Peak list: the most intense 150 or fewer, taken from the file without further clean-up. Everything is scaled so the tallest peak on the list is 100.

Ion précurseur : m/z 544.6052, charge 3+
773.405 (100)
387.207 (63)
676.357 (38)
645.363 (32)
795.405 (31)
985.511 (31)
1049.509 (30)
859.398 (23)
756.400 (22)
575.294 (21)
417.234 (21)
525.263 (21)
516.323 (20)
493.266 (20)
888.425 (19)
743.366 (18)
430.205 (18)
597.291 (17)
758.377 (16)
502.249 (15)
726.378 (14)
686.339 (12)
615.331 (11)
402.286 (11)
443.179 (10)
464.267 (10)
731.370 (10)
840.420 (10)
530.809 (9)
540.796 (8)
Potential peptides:
1. IRM(ox)PTEDPTDEALK (confidence 0.90)
Error: +4.0 ppm | Bonds covered: 6 of 13 | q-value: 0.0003 | Order not shown by the fragments: I1-M3, P4-T5, D10-K14
Identified fragments: y7²⁺ = 387.207, b3 = 417.234, b7²⁺ = 430.205, int(PTED) = 443.179, int(RM(ox)PT) = 502.249, y5 = 575.294, b5 = 615.331, y6 = 676.357, y7 = 773.405, b7-CH4SO = 795.405, b7 = 859.398, y8 = 888.425

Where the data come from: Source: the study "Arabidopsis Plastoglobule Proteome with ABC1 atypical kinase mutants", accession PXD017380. In terms of species, the sample is from Arabidopsis thaliana. Sample conditions: strain: Col-0; time: 2.5 weeks growth; medium: soil, 16 hour photoperiod. Protein digestion was performed with trypsin. The data come from Q Exactive.